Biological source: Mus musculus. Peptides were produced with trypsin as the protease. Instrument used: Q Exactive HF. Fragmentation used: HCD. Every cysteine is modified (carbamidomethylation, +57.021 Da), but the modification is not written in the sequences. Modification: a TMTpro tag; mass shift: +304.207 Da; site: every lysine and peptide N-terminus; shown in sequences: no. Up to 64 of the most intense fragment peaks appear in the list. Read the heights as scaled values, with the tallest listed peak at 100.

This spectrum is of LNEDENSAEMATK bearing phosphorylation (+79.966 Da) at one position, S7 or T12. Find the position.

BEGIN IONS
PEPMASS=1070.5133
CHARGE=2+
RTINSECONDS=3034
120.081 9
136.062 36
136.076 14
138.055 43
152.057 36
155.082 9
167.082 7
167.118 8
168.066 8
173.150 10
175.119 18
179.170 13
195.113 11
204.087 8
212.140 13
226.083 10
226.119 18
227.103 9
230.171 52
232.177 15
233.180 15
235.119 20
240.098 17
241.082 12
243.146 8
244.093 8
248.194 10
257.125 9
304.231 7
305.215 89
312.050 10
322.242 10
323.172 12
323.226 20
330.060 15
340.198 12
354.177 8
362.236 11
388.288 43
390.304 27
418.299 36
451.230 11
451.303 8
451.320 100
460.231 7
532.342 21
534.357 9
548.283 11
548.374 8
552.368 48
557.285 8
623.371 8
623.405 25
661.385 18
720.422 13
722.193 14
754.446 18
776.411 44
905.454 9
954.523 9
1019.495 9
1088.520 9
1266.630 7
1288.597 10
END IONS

Judged by y2 at 552.368, y3 at 623.405 and y4 at 754.446, the fit is to S7 and not to T12. LNEDENS(ph)AEMATK, modified at S7.

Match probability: 99%
Assigned peaks: 451.32: y1 | 305.22: cleaved tag | 552.37: y2 | 776.41: b4 | 418.30: b1 | 390.30: a1 | 623.41: y3 | 532.34: b2 | 754.45: y4 | 661.39: b3 | 1288.60: b9-98 | 534.36: y2-18 | 905.45: b5 | 954.52: y6 | 1019.50: b6 | 1088.52: b7-98 | 1266.63: y9-98